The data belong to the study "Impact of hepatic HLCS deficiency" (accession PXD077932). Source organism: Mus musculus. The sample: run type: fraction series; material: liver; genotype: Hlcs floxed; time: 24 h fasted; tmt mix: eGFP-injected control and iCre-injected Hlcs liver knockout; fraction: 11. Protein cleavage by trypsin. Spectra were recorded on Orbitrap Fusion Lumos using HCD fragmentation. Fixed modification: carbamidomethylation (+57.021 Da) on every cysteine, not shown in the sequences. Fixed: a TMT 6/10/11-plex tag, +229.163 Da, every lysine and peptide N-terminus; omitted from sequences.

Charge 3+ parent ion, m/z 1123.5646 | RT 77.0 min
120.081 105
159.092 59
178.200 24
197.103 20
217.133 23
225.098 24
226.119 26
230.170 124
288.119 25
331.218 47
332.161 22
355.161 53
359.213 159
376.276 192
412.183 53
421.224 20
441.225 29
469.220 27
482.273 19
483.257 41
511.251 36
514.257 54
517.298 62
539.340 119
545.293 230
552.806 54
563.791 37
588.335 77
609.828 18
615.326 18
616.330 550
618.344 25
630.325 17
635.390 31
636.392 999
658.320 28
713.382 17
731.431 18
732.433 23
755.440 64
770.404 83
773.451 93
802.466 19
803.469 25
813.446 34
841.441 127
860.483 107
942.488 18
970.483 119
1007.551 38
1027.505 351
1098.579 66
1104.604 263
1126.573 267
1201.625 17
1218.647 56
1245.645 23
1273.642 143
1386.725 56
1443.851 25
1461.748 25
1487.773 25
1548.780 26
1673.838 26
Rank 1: EWAPGAEGVFLTGEFSGWNPFSHPYK
Assignment confidence: high
PTMs: only the fixed ones | Residues the ladder does not order: G13-E14, G17-W18
Fragment assignments: 376.276 [y1 +K], 539.340 [y2 +Y], 636.392 [y3 +P], 773.451 [y4 +H], 860.483 [y5 +S], 1007.551 [y6 +F], 1104.604 [y7 +P], 552.806 [y7(2+)], 1218.647 [y8 +N], 609.828 [y8(2+)], 1461.748 [y10 +GW], 1548.780 [y11 +S], 359.213 [b1 +E], 545.293 [b2 +W], 616.330 [b3 +A], 713.382 [b4 +P], 770.404 [b5 +G], 841.441 [b6 +A], 970.483 [b7 +E], 1027.505 [b8 +G], 1126.573 [b9 +V], 1273.642 [b10 +F], 1386.725 [b11 +L], 1487.773 [b12 +T], 1673.838 [b14 +GE], 755.440 [y4-H2O], 1201.625 [y8-NH3], 331.218 [a1], 517.298 [a2], 588.335 [a3], 813.446 [a6], 942.488 [a7], 1098.579 [a9], 1245.645 [a10], 197.103 [internal-SH-CO], 225.098 [internal-SH], 226.119 [internal-APG], 288.119 [internal-TGE], 332.161 [internal-PFS], 355.161 [internal-PGAE], 412.183 [internal-PGAEG], 469.220 [internal-PFSH], 511.251 [internal-PGAEGV], 120.081 [imm(F)], 159.092 [imm(W)], 230.170 [tag ion]